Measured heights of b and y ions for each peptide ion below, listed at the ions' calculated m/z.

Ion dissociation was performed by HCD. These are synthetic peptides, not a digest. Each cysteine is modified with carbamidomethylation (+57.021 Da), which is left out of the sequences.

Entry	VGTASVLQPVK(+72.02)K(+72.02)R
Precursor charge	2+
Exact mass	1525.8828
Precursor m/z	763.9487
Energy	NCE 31
Ion m/z	intensity (%)	label
771.472	100.00	y5
1012.615	60.89	y7
899.531	38.99	y6
1198.715	20.84	y9
175.119	18.40	y1
1111.683	17.26	y8
258.145	14.37	b3
157.097	8.66	b2
416.214	6.19	b5
1269.753	5.91	y10
515.282	5.09	b6
756.425	5.04	b8
375.235	4.83	y2
329.182	4.69	b4
674.420	4.02	y4
628.366	3.63	b7
575.351	3.36	y3
635.380	1.21	y10++
450.269	0.67	y6++
1427.822	0.56	y12
853.478	0.41	b9
1152.662	0.27	b11

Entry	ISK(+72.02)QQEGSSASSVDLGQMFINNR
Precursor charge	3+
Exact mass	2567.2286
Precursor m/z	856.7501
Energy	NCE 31
Ion m/z	intensity (%)	label
922.456	100.00	y7
175.119	57.42	y1
516.289	22.86	y4
1197.566	21.74	b22++
663.357	18.44	y5
201.123	18.21	b2
1207.589	17.09	y10
794.398	15.75	y6
979.478	14.73	y8
1092.562	13.51	y9
657.357	12.62	b5
403.205	12.24	y3
529.298	10.56	b4
1017.485	7.46	b9
786.399	7.03	b6
776.383	5.50	y14++
289.162	5.06	y2
738.844	4.00	b14++
265.153	3.37	b4++
588.281	3.08	b11++
544.765	2.84	b10++
681.331	2.59	b13++
422.214	2.30	b7++
1262.586	2.25	b12
604.298	1.87	y10++
546.785	1.85	y9++
1184.563	1.58	y21++
465.730	1.38	b8++
1476.681	1.33	b14
461.732	1.12	y7++
1083.523	0.96	b20++
1393.689	0.92	y12
843.421	0.90	b7
1088.522	0.86	b10
1020.476	0.57	y19++
1084.505	0.56	y20++
956.447	0.51	y18++
1480.721	0.45	y13
930.453	0.40	b8
697.348	0.39	y12++

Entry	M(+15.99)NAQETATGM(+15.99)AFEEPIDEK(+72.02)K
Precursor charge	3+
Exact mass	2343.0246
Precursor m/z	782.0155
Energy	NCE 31
Ion m/z	intensity (%)	label
801.435	100.00	y6
401.221	54.35	y6++
1059.520	46.14	y8
147.113	41.46	y1
591.298	31.25	y4
347.229	26.81	y2
930.478	26.61	y7
590.224	20.97	b5
262.086	19.38	b2
476.271	17.20	y3
333.123	15.80	b3
1138.450	13.87	b11
1206.589	13.70	y9
920.378	11.48	b9
863.356	11.12	b8
530.264	10.29	y8++
762.309	6.90	b7
691.272	6.84	b6
704.383	6.05	y5
1067.413	2.80	b10
827.387	2.67	y14++
639.317	1.23	y10++

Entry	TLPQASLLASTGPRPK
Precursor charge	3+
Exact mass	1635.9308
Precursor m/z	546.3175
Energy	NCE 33
Ion m/z	intensity (%)	label
711.907	100.00	y14++
147.113	83.35	y1
742.421	67.09	y7
554.341	64.70	y5
599.351	59.81	y12++
1197.695	59.52	y12
813.458	57.32	y8
215.139	53.12	b2
655.389	45.53	y6
1126.658	41.97	y11
244.166	30.13	y2
926.542	27.86	y9
497.319	25.73	y4
249.163	15.77	y4++

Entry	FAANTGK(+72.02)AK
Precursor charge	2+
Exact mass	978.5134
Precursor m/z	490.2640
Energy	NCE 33
Ion m/z	intensity (%)	label
761.415	100.00	y7
219.113	75.78	b2
690.378	41.58	y6
832.452	40.50	y8
576.335	29.98	y5
475.287	29.30	y4
147.113	14.10	y1
218.150	10.83	y2
290.150	9.99	b3
418.266	8.70	y3

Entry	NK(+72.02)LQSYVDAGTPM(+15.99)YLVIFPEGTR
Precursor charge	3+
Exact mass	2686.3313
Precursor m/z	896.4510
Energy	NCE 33
Ion m/z	intensity (%)	label
819.436	100.00	y7
706.352	88.72	y6
918.504	65.33	y8
175.119	61.38	y1
315.166	46.34	b2
333.188	39.28	y3
559.283	39.06	y5
1031.588	37.04	y9
1194.652	36.82	y10
1249.606	22.05	b11
428.250	12.45	b3
1091.537	12.13	b9
806.404	12.02	b6
905.473	10.79	b7
556.309	9.81	b4

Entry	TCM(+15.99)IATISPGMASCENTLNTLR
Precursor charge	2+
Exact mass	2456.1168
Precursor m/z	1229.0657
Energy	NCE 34
Ion m/z	intensity (%)	label
175.119	100.00	y1
831.468	69.58	y7
717.425	38.16	y6
616.378	34.08	y5
503.294	33.13	y4
389.251	31.67	y3
960.511	30.47	y8